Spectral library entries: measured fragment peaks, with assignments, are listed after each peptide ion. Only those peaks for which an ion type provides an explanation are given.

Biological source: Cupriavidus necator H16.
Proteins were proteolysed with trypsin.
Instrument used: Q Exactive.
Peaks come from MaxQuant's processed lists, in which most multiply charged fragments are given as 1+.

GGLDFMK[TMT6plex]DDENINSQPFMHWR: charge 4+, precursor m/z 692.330
101.072; 14% <Imm-Q>
102.056; 3% <Imm-E>
104.054; 14% <Imm-M>
110.072; 16% <Imm-H>
120.082; 28% <Imm-F>
159.093; 3% <Imm-W>
175.120; 18% <y1>
184.073; 5% <int(NS-18)>
200.141; 5% <a3>
202.083; 8% <int(NS)>
216.099; 4% <int(SQ)>
217.135; 11% <int(PF-28)>
228.136; 4% <b3>
230.172; 7% <whole tag>
231.062; 5% <int(DD)>
244.094; 4% <int(EN)>
245.078; 4% <int(DE)>
245.130; 8% <int(PF)>
249.634; 3% <y3(2+)>
269.108; 5% <int(MH)>
296.153; 4% <int(HW-28)>
324.148; 6% <int(HW)>
344.174; 5% <y2-17>
360.105; 4% <int(DDE)>
361.200; 16% <y2>
474.150; 4% <int(DDEN)>
481.233; 7% <y3-17>
498.259; 15% <y3>
513.230; 6% <int(PFMH)>
629.299; 21% <y4>
776.368; 20% <y5>
856.395; 8% <y6-17>
873.421; 100% <y6>
978.529; 3% <b7>
984.456; 11% <y7-17>
1001.479; 4% <y7>
1075.547; 6% <b8-18>
1088.512; 8% <y8>
1093.559; 13% <b8>
1202.554; 5% <y9>
1208.585; 18% <b9>
1309.634; 4% <a10>
1319.617; 4% <b10-18>
1337.626; 12% <b10>
1434.647; 12% <b11-17>
1451.670; 26% <b11>
1536.760; 7% <a12>
1547.732; 4% <b12-17>
1564.758; 6% <b12>
Confidence: 0.99

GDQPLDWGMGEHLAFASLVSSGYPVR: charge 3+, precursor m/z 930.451
101.072; 100% <Imm-Q>
110.072; 60% <Imm-H>
120.082; 50% <Imm-F>
136.077; 35% <Imm-Y>
145.062; 20% <a2>
159.093; 24% <Imm-W>
169.135; 12% <int(PV-28)>
173.057; 61% <b2>
175.120; 52% <y1>
183.150; 44% <int(PL-28)>
197.130; 19% <int(PV)>
201.125; 15% <int(SL)>
211.145; 25% <int(PL)>
244.094; 13% <int(DQ)>
251.152; 14% <int(HL)>
257.163; 9% <y2-17>
267.110; 9% <int(EH)>
273.120; 10% <a3>
283.105; 15% <b3-18>
301.116; 26% <b3>
326.172; 78% <int(PLD)>
354.215; 41% <y3-17>
371.242; 15% <y3>
383.195; 10% <y7(2+)>
591.326; 15% <y5>
678.359; 18% <y6>
765.392; 76% <y7>
864.459; 71% <y8>
977.541; 25% <y9>
1064.573; 57% <y10>
1135.607; 29% <y11>
1282.680; 68% <y12>
1353.723; 75% <y13>
1466.793; 33% <y14>
2489.232; 18% <y23>
Confidence: 0.99

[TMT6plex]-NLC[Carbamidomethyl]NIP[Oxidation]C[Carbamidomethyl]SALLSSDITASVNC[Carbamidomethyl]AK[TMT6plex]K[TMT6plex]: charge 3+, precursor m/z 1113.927
201.124; 5% <int(LS)>
230.171; 28% <whole tag>
272.089; 2% <int(SSD-18)>
272.161; 2% <int(SAL)>
274.085; 8% <int(P[Oxidation]C[Carbamidomethyl])>
290.099; 3% <int(SSD)>
343.108; 5% <int(P[Oxidation]C[Carbamidomethyl]S-18)>
344.215; 16% <b1>
361.119; 5% <int(P[Oxidation]C[Carbamidomethyl]S)>
376.277; 13% <y1>
402.790; 2% <y3(2+)>
403.183; 3% <int(LSSD)>
429.304; 5% <a2>
432.156; 8% <int(P[Oxidation]C[Carbamidomethyl]SA)>
457.298; 15% <b2>
482.806; 2% <y4(2+)>
545.240; 5% <int(P[Oxidation]C[Carbamidomethyl]SAL)>
617.331; 12% <b3>
658.322; 3% <int(P[Oxidation]C[Carbamidomethyl]SALL)>
703.376; 7% <a4>
731.372; 62% <b4>
733.534; 8% <y2>
804.572; 6% <y3>
816.461; 27% <a5>
844.457; 100% <b5>
964.607; 5% <y4>
1078.650; 24% <y5>
1117.533; 2% <b7>
1177.714; 5% <y6>
1257.591; 8% <b9-18>
1264.747; 25% <y7>
1275.598; 10% <b9>
1335.786; 19% <y8>
1388.678; 10% <b10>
1436.833; 28% <y9>
1549.919; 16% <y10>
1751.965; 9% <y12>
1838.997; 17% <y13>
1952.089; 4% <y14>
2478.296; 7% <y19-18>
2496.329; 12% <y19>
3339.769; 49% <prec>
Confidence: 0.90